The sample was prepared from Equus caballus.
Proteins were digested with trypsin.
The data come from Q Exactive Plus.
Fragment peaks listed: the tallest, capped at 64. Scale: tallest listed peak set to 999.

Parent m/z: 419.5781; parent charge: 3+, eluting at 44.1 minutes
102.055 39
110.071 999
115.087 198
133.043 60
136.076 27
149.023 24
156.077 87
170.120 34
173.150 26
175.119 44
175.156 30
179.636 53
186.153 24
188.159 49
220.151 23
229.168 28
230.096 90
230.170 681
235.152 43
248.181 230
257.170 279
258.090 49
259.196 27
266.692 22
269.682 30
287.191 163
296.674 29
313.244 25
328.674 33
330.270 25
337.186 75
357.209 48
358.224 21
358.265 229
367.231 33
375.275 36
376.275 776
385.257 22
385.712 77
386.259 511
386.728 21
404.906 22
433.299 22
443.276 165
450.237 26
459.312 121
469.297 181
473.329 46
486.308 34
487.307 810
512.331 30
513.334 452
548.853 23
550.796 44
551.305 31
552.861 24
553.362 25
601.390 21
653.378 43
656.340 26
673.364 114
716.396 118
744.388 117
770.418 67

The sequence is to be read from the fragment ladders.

The neutral mass calculated from the precursor m/z 419.5781 and charge 3+ is 1255.712 Da.

y ions in order from the C-terminus, measured from water plus a proton (19.018):
y1 376.275: +357.257 = K(+229.16)
y2 513.334: +137.059 = H
y3 673.364: +160.030 = C(+57.02)
y4 770.418: +97.054 = P
What remains between the final y ion and the whole peptide (MH+)? 486.30 = a gap consistent with R + T, after taking off the terminal +229.16

From the N-terminus, the b series, with one proton (1.007) as its origin:
b1 287.191: +286.184 = G with the terminal +229.16
b2 386.259: +99.068 = V
b3 487.307: +101.048 = T
b5 744.388: +257.081 = a gap consistent with C(+57.02) + P
From the last b ion to the whole peptide (MH+, less water): 494.32 = a gap consistent with H + K(+229.16)

The spectrum is assigned to [+229.1629]-GVTPC[+57.0215]HK[+229.1629], calculated mass 1255.711 Da.

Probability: 0.99
Labelled peaks:
m/z 110.071: immonium H
m/z 133.043: immonium C(cam)
m/z 230.096: int PC[+57.0215]-CO
m/z 230.170: whole tag
m/z 257.170: y2^2
m/z 258.090: int PC[+57.0215]
m/z 259.196: a1
m/z 287.191: b1
m/z 328.674: y3-NH3^2
m/z 337.186: y3^2
m/z 358.265: a2
m/z 376.275: y1
m/z 385.712: y4^2
m/z 386.259: b2
m/z 459.312: a3
m/z 469.297: b3-H2O
m/z 487.307: b3
m/z 513.334: y2
m/z 656.340: y3-NH3
m/z 673.364: y3
m/z 716.396: a5
m/z 744.388: b5
m/z 770.418: y4